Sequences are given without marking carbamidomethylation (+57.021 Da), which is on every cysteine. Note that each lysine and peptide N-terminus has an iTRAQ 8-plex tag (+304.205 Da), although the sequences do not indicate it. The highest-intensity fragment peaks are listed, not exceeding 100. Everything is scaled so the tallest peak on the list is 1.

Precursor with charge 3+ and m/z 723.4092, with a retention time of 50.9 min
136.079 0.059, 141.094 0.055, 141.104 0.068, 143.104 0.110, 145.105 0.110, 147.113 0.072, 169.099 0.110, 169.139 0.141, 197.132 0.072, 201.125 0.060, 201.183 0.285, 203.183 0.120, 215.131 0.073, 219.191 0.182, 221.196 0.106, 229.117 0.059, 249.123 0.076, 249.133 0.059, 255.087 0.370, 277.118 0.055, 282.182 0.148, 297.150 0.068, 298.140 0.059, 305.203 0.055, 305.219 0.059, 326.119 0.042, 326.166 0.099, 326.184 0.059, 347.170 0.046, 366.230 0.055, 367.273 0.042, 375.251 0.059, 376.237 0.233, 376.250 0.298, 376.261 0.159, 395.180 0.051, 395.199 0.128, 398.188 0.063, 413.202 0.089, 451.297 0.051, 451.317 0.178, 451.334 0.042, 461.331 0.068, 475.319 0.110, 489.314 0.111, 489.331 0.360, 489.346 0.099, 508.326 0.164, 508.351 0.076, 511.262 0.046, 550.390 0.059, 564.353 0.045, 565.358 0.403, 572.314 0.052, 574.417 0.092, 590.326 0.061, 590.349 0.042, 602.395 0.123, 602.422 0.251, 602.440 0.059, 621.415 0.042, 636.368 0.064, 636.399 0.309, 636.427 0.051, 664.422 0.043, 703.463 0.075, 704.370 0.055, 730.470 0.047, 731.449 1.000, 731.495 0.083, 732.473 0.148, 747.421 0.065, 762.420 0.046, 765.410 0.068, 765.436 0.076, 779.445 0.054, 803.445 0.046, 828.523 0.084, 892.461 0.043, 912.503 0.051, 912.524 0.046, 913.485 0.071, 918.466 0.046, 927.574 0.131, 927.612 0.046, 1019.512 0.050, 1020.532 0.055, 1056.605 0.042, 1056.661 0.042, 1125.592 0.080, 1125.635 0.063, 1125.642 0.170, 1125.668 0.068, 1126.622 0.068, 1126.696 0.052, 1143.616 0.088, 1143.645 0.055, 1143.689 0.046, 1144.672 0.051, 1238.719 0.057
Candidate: ALIEPVESLFEAGGK (secure, 99%)
Mods: only the fixed ones
Theoretical neutral mass: 2167.2350 Da
Mass error: -13.5 ppm
Bond coverage: 13 of 14
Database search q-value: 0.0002
Observed mass: 2167.206 Da
Stretches of unproven order: none
Fragment ions: 731.449: b4, 565.358: y3, 489.331: b2, 636.399: y4, 376.250: b1, 602.422: b3, 451.317: y1, 1125.642: b8-H2O, 927.574: b6, 326.166: int EPV, 574.417: a3, 413.202: int PVES, 828.523: b5, 765.436: y5, 703.463: a4, 461.331: a2, 747.421: y5-H2O, 1238.719: b9-H2O, 1143.645: b8, 912.503: y6, 1056.605: b7

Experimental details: This one is from Arachis hypogaea. Sample details: run type: fraction series; material: shell; extract: high-pH reversed-phase peptide fraction; itraq channels: mixed treatment conditions. The enzyme used for digestion was trypsin. Acquisition instrument: TripleTOF 5600.